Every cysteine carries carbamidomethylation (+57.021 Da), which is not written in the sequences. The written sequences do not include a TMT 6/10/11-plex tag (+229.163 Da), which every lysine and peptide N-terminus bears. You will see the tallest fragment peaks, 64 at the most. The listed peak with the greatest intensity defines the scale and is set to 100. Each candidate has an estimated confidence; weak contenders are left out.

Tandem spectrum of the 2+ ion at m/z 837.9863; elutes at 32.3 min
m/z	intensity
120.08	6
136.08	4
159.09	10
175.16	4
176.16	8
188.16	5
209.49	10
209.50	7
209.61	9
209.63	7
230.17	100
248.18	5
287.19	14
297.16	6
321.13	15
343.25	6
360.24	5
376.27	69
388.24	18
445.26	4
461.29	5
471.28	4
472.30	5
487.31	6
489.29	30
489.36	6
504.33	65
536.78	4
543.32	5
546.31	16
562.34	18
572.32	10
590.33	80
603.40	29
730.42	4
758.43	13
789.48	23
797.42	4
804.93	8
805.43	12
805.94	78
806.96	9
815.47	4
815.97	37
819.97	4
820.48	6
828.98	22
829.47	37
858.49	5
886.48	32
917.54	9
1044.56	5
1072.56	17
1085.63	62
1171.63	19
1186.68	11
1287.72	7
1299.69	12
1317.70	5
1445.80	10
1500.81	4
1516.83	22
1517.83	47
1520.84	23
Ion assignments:
376.27 → y1+ +K
504.33 → y2+ +Q
603.40 → y3+ +V
789.48 → y4+ +W
917.54 → y5+ +Q
1085.63 → y7+ +PA
543.32 → y7++
1186.68 → y8+ +T
1287.72 → y9+ +T
287.19 → b1+ +G
388.24 → b2+ +T
489.29 → b3+ +T
590.33 → b4+ +T
758.43 → b6+ +PA
886.48 → b7+ +Q
1072.56 → b8+ +W
1171.63 → b9+ +V
1299.69 → b10+ +Q
487.31 → y2-NH3+
471.28 → b3-H2O+
572.32 → b4-H2O+
360.24 → a2+
461.29 → a3+
562.34 → a4+
858.49 → a7+
1044.56 → a8+
828.98 → precursor-H2O++
829.47 → precursor-NH3++
297.16 → int. PAQ
159.09 → immonium W
230.17 → tag ion
Ranked matches:
1. GTTTPAQWVQK [firm, 99%]
PTMs: only the fixed ones; Mass error: +4.4 ppm; Share of listed intensity explained: 66%

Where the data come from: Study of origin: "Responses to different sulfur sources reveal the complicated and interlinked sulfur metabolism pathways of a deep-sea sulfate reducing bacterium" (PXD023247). Material from Oceanidesulfovibrio marinus was analysed. Recorded for this sample: run type: fraction series; strain: CS1; material: cells. Proteolytic enzyme: trypsin. The peptide ions were fragmented by HCD; the mass spectrometer was Q Exactive Plus.